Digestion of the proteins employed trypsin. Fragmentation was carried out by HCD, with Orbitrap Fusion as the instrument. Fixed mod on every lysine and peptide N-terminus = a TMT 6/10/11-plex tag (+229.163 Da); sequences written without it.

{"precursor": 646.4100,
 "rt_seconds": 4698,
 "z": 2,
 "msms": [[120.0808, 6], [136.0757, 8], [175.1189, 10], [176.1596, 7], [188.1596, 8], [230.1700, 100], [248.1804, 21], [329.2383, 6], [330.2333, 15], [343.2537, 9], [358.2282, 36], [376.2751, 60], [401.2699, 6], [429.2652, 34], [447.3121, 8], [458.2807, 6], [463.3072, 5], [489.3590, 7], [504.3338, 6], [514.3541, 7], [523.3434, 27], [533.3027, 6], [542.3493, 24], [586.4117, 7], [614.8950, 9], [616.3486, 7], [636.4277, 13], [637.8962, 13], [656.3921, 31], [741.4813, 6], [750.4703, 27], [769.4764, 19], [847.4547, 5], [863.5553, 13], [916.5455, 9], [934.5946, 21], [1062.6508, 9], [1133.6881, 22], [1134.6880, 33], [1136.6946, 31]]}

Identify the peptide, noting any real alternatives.
#1 QAINLFK (confident)

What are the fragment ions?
{"whole tag": 230.1700, "y1": 376.2751, "b1": 358.2282, "b2": 429.2652, "b4": 656.3921, "y4": 750.4703, "y2": 523.3434, "b3": 542.3493, "y6": 934.5946, "b5": 769.4764, "a1": 330.2333, "y5": 863.5553, "y3": 636.4277, "parent-NH3++": 637.8962, "b6": 916.5455, "a3": 514.3541, "imm(F)": 120.0808, "a2": 401.2699, "a5": 741.4813}